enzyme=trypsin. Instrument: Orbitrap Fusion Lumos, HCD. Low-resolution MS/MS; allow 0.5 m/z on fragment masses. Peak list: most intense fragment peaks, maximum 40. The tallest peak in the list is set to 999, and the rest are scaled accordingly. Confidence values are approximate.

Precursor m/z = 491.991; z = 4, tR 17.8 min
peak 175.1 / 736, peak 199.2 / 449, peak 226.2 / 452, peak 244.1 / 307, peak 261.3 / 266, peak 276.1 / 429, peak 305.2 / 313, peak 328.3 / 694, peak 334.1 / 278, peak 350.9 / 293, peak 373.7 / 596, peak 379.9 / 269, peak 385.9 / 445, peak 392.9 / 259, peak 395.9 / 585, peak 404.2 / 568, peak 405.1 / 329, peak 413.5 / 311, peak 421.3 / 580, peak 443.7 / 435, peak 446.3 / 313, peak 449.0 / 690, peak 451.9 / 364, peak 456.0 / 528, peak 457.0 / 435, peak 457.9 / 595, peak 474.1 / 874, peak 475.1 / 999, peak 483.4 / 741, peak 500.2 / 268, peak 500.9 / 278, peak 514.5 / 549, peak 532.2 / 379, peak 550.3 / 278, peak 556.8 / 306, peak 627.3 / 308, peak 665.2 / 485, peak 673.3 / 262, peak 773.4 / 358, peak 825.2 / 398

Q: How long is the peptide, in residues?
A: It contains 16 residues.

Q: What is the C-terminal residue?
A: Residue: lysine (K).

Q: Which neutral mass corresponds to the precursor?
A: Neutral mass = 4 × (m/z − 1.00728) = 1963.935 Da.

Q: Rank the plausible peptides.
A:
  KKGEDDKLILC(+57.02)DEC(+57.02)NK, almost certain, 99%

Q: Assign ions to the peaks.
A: 261.3 y2, 421.3 y3, 457.9 b8++, 514.5 b9++, 550.3 y4, 665.2 y5, 673.3 b6, 825.2 y6

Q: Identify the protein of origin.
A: Tyrosine-protein kinase BAZ1B (BAZ1B, Q9UIG0), residues 1192 to 1207.

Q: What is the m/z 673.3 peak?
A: m/z 673.3 is identified as b6, representing the first 6 residues (KKGEDD), charge 1+.